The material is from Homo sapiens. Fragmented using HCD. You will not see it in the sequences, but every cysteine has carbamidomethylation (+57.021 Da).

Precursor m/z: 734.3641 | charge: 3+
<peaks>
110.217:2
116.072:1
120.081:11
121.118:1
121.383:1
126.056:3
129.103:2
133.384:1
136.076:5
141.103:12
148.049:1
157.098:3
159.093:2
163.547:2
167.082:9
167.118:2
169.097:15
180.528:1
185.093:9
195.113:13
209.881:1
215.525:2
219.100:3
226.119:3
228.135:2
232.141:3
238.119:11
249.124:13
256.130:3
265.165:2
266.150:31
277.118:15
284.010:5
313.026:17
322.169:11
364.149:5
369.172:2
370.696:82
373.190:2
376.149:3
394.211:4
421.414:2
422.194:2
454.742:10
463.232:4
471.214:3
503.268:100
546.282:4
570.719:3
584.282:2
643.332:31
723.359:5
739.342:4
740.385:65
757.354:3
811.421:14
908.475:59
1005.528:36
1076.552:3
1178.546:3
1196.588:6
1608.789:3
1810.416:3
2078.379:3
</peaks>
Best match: FESPAGPAPSPSAPPAPPWQGR
How sure: 99%
Mods: none
Formula: C101H145N27O29
Monoisotopic mass: 2200.0702 Da
Error: +0.1 ppm
Bond coverage: 10 of 21
Source protein: Transcriptional enhancer factor TEF-3 (TEAD4, Q15561)
Protein positions: 196-217
Precursor neutral mass: 2200.070 Da
Ion assignments:
  120.081 F immonium
  141.103 internal-PA-CO
  157.098 internal-SP-CO
  159.093 W immonium
  167.082 internal-SP-H2O
  167.118 internal-PP-CO
  169.097 internal-PA
  185.093 internal-SP
  195.113 internal-PP
  226.119 internal-PAG
  232.141 y2
  238.119 internal-SPA-H2O
  249.124 a2
  256.130 internal-SPA
  266.150 internal-PAP
  277.118 b2
  322.169 y5++
  364.149 b3
  370.696 y6++
  394.211 internal-PAGPA
  454.742 y8++
  503.268 y9++
  546.282 y4
  643.332 y5
  723.359 y6-NH3
  739.342 b8-H2O
  740.385 y6
  757.354 b8
  811.421 y7
  908.475 y8
  1005.528 y9
  1178.546 b13-H2O